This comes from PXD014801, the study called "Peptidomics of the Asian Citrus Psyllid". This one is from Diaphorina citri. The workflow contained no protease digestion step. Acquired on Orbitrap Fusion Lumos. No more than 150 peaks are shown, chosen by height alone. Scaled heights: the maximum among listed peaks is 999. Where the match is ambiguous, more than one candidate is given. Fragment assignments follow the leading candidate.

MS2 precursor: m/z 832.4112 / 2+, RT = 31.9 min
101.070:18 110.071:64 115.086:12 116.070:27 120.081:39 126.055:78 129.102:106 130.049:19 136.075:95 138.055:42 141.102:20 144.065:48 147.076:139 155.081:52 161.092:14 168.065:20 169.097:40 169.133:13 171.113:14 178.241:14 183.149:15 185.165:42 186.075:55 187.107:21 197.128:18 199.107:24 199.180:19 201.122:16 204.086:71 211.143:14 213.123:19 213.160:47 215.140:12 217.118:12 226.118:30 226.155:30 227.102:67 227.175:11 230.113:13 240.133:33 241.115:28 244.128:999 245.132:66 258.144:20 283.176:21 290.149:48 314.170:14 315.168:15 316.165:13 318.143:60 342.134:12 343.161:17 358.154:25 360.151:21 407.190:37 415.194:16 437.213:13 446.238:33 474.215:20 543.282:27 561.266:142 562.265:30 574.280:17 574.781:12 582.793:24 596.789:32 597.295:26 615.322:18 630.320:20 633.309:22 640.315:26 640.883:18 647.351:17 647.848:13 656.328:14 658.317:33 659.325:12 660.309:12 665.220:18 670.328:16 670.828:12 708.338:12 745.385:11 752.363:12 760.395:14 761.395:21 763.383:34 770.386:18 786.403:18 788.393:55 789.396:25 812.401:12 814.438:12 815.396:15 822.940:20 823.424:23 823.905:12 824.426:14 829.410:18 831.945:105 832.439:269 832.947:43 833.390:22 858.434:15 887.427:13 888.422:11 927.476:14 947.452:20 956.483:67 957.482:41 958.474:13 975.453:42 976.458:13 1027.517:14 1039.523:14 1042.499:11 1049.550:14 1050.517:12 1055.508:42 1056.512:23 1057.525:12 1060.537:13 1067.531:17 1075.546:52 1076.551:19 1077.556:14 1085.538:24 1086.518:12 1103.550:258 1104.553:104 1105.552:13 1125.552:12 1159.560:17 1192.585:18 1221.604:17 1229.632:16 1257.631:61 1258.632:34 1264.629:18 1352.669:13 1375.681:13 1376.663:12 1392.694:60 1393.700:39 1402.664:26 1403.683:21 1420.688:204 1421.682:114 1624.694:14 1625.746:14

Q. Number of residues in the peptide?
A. 16 residues in total.

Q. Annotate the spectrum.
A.
y1 +Q	147.076
y2 +P	244.128
y3 +Y	407.190
y5 +PG	561.266
y6 +F	708.338
b2 +KP	226.155
b3 +G	283.176
b4 +Y	446.238
b8	788.393
b10 +PA	956.483
b11 +F	1103.550
b13 +PG	1257.631
b14 +Y	1420.688
y1-NH3	130.049
y2-H2O	226.118
y2-NH3	227.102
b8-H2O	770.386
b11-H2O	1085.538
b11-NH3	1086.518
b14-H2O	1402.664
a8	760.395
a13	1229.632
a14	1392.694
int. PA-CO	141.102
int. PG	155.081
int. PA	169.097
int. TP-CO	171.113
int. TP	199.107
int. PAF	316.165
int. PGY	318.143
int. PGST	343.161
int. PGYP	415.194
Imm-Q	101.070
Imm-F	120.081
Imm-Y	136.075
y2 isotope	245.132
y5 isotope	562.265
b8 isotope	789.396
b10 isotope	957.482
b11 isotope	1104.553
b11 2nd isotope	1105.552
b13 isotope	1258.632
a14 isotope	1393.700
b14 isotope	1421.682

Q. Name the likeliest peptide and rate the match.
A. KPGYPGSTPAFPGYPQ
Reliability: almost certain

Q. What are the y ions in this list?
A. y1, y2, y3, y5 and y6.

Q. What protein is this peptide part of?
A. Collagen alpha-2(IV) chain-like (LOC103514658, A0A3Q0J9H3), residues 733 to 748; it is shared, with other genes numbering 1.

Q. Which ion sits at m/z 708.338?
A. m/z 708.338: y6, the last 6 residues (FPGYPQ), charge 1+.